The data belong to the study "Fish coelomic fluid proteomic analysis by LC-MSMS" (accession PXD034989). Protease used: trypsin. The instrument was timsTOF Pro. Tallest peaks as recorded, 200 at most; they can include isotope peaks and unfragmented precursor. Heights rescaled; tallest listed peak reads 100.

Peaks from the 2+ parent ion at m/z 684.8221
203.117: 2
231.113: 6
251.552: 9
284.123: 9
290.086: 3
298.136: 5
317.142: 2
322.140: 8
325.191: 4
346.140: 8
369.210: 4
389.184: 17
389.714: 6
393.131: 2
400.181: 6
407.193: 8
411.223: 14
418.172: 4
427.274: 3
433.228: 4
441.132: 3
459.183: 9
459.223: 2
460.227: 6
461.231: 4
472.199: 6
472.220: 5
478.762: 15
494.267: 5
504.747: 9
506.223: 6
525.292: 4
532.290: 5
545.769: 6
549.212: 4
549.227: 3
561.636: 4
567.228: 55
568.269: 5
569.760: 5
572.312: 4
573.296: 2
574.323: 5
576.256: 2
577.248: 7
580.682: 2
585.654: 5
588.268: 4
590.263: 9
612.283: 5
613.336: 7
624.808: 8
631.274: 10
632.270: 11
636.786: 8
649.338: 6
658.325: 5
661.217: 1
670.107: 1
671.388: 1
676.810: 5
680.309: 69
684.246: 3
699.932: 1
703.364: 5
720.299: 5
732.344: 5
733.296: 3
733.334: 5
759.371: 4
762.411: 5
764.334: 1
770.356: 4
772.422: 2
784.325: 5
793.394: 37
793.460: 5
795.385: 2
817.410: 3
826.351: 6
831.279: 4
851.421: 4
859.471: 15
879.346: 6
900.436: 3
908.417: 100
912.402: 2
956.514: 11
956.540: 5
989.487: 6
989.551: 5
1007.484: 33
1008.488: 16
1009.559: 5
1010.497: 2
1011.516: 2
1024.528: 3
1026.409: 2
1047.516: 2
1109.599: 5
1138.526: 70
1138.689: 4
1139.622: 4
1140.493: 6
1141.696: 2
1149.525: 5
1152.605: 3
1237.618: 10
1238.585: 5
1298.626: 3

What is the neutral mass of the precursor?
By the relation M = (m/z − 1.00728) × 2, M is 1367.630 Da.

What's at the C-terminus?
Lysine, K.

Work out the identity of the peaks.
407.19 y3 +EMK; 567.23 y4 +C[Carbamidomethyl]; 680.31 y5 +L; 793.39 y6 +L; 908.42 y7 +D; 1007.48 y8 +V; 1138.53 y9 +M; 569.76 y9^2+; 1237.62 y10 +V; 231.11 b2 +MV; 576.26 b5 +MVD; 389.18 y3-H2O; 549.21 y4-H2O; 989.49 y8-H2O; 203.12 a2; 346.14 MVD internal; 459.22 MVDL internal; 1008.49 y8 iso1

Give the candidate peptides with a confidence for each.
#1 MVMVDLLC[Carbamidomethyl]EMK (secure, 99%)

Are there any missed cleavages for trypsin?
No missed cleavages.

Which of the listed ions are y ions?
y3, y4, y5, y6, y7, y8, y9 and y10.

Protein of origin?
Aminopeptidase W07G4.4 (LOC113107404, A0A6P6Q0D0, Carassius auratus), residues 350 to 360 (shared; other genes: 20).

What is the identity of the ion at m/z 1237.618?
m/z 1237.618 is labelled y10, which refers to the last 10 residues (VMVDLLCEMK), charge 1+.